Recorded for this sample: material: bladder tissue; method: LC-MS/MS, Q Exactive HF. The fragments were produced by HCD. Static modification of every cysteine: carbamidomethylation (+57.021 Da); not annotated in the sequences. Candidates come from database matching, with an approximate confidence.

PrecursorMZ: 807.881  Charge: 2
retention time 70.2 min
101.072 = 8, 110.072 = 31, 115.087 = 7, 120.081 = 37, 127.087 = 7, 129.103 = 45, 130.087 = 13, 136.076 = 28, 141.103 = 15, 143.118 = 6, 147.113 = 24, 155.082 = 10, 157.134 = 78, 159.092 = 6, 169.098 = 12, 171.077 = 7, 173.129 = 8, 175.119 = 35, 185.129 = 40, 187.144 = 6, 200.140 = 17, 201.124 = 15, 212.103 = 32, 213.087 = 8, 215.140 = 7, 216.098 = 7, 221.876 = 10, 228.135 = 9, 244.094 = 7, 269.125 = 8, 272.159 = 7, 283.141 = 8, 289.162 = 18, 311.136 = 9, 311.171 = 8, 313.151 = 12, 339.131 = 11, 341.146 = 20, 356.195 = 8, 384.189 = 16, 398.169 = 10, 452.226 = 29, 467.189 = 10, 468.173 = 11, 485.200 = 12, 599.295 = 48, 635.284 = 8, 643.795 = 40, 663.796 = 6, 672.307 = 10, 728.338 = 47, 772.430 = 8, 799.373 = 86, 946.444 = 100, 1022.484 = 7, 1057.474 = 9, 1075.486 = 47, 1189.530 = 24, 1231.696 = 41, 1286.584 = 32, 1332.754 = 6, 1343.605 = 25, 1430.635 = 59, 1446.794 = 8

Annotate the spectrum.
175.119 -> y(1) +R | 289.162 -> y(2) +N | 452.226 -> y(3) +Y | 599.295 -> y(4) +F | 728.338 -> y(5) +E | 799.373 -> y(6) +A | 946.444 -> y(7) +F | 1075.486 -> y(8) +E | 1189.530 -> y(9) +N | 1286.584 -> y(10) +P | 643.795 -> y(10)(2+) | 1343.605 -> y(11) +G | 672.307 -> y(11)(2+) | 1430.635 -> y(12) +S | 185.129 -> b(2) +AI | 272.159 -> b(3) +S | 1057.474 -> y(8)-H2O | 635.284 -> y(10)-NH3(2+) | 663.796 -> y(11)-NH3(2+) | 311.171 -> b(4)-H2O | 157.134 -> a(2) | 127.087 -> int(GP-CO) | 155.082 -> int(GP) | 173.129 -> int(IS-CO) | 201.124 -> int(IS) | 212.103 -> int(PN) | 216.098 -> int(NE-CO) | 244.094 -> int(NE) | 269.125 -> int(GPN) | 341.146 -> int(PNE) | 398.169 -> int(GPNE) | 120.081 -> Imm-F | 136.076 -> Imm-Y

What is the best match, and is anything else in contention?
AISGPNEFAEFYNR
Confidence: high, 99%
Lower-ranked matches: none found

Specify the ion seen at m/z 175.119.
m/z 175.119 is y(1): the last residue (R), charge 1+.